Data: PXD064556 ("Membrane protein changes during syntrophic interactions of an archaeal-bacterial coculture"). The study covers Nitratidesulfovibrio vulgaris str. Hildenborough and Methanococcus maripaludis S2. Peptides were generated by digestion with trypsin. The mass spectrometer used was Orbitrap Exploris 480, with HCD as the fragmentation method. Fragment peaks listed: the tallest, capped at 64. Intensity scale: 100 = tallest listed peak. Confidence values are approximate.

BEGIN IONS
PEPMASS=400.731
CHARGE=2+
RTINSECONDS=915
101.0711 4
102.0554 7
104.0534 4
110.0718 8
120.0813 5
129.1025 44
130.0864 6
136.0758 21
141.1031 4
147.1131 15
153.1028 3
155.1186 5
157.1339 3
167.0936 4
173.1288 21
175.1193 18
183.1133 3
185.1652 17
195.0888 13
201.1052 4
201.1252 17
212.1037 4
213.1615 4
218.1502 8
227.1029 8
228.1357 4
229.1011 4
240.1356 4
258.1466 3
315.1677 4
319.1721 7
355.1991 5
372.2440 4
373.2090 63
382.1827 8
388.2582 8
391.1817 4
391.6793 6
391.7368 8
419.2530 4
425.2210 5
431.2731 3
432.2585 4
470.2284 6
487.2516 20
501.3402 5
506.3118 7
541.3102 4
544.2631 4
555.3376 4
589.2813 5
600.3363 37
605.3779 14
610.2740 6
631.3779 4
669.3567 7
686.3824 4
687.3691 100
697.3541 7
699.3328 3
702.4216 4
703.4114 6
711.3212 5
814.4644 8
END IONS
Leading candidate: LSLNPEK [75%]; or LSINPEK [25%]
Ions assigned (best match): 147.11: y1 +K, 373.21: y3 +PE, 487.25: y4 +N, 600.34: y5 +L, 687.37: y6 +S, 201.13: b2 +LS, 129.10: y1-H2O, 130.09: y1-NH3, 258.15: y2-H2O, 355.20: y3-H2O, 470.23: y4-NH3, 669.36: y6-H2O, 183.11: b2-H2O, 173.13: a2, 212.10: int. NP, 227.10: int. PE, 228.14: int. LN, 315.17: int. SLN, 102.06: imm E